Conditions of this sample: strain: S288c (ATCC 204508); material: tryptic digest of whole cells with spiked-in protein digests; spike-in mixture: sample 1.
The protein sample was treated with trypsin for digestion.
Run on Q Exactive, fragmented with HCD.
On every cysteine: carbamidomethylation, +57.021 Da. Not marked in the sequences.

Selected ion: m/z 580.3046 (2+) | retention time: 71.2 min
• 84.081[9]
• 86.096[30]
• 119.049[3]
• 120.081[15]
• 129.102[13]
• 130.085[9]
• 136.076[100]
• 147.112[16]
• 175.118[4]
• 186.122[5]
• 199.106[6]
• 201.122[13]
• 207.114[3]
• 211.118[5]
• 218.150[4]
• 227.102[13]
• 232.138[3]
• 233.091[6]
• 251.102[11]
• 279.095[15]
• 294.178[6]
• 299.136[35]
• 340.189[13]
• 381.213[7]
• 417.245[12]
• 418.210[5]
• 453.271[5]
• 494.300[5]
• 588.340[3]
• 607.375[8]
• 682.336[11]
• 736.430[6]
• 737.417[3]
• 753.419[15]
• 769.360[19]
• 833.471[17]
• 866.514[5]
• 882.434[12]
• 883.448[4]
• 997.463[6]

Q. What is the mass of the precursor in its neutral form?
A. With 1.00728 as the proton mass, (m/z − 1.00728) × 2 = 1158.595 Da.

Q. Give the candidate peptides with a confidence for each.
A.
  YYPELLYAK	0.99

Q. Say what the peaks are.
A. 84.081: K-NH3 immonium, 86.096: L/I immonium, 129.102: y1-H2O, 130.085: y1-NH3, 136.076: Y immonium, 147.112: y1, 199.106: int. PE-CO, 201.122: y2-NH3, 218.150: y2, 227.102: int. PE, 299.136: a2, 340.189: int. PEL, 381.213: y3, 417.245: y7++, 453.271: int. PELL, 494.300: y4, 607.375: y5, 736.430: y6, 833.471: y7